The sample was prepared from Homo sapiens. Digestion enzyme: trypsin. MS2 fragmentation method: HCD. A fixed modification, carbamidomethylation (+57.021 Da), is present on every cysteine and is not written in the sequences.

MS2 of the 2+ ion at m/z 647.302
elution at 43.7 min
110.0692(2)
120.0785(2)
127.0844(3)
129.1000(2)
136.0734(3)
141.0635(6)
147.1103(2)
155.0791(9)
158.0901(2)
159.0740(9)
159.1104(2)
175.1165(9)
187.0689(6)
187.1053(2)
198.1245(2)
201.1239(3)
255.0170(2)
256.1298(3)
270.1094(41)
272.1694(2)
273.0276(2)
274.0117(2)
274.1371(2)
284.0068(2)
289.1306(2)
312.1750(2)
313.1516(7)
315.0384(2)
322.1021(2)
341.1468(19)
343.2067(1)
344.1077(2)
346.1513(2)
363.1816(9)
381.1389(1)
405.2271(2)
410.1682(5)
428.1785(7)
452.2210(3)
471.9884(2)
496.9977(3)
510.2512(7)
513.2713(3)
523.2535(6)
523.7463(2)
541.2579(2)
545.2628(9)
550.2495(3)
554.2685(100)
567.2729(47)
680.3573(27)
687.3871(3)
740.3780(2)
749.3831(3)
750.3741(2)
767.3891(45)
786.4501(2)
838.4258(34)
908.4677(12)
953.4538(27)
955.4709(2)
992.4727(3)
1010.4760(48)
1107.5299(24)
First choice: GEPGDASLGFGMR 99%
Modified residues: none
Intensity explained: 78%
Bonds covered: 9 of 12
Neutral mass: 1292.589 Da
Stretches of unproven order: G1-E2, G11-R13
Peak labels: 363.1816 y_3+; 510.2512 y_4+; 567.2729 y_5+; 680.3573 y_6+; 767.3891 y_7+; 838.4258 y_8+; 953.4538 y_9+; 1010.4760 y_10+; 1107.5299 y_11+; 554.2685 y_11++; 341.1468 b_4+; 289.1306 y_2-NH3+; 550.2495 y_5-NH3+; 749.3831 y_7-H2O+; 992.4727 y_10-H2O+; 545.2628 y_11-H2O++; 256.1298 a_3+; 313.1516 a_4+; 201.1239 SL internal; 270.1094 PGD internal; 428.1785 PGDAS internal